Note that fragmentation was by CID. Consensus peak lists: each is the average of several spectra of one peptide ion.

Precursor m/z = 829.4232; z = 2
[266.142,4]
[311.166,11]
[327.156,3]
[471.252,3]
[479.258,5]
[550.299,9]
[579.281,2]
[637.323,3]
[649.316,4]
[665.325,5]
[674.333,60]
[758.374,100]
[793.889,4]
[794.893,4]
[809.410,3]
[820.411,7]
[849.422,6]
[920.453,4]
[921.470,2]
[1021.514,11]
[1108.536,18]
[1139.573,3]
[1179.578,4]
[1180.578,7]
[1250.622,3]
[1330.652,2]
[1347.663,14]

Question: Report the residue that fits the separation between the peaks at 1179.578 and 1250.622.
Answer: That is a gap of 71.044, so it matches alanine (A) (residue mass 71.037).

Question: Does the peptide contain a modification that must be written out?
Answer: None.

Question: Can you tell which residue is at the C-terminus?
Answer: The residue is lysine (K).

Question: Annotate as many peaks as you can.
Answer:
mz,ion
649.316,y7
849.422,y9
920.453,y10
1021.514,y11
1108.536,y12
1179.578,y13
1250.622,y14
1347.663,y15
674.333,y15++
758.374,y17++
793.889,y18++
311.166,b4
479.258,b6
550.299,b7
637.323,b8
809.410,b10
1330.652,y15-NH3
665.325,y15-H2O++
820.411,parent-H2O++
921.470,y10 13C

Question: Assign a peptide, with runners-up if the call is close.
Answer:
  AAPAPAASTASLESSAAGK (prob. 99%)

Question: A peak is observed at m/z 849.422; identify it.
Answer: The ion y9 accounts for m/z 849.422: the last 9 residues (SLESSAAGK), charge 1+.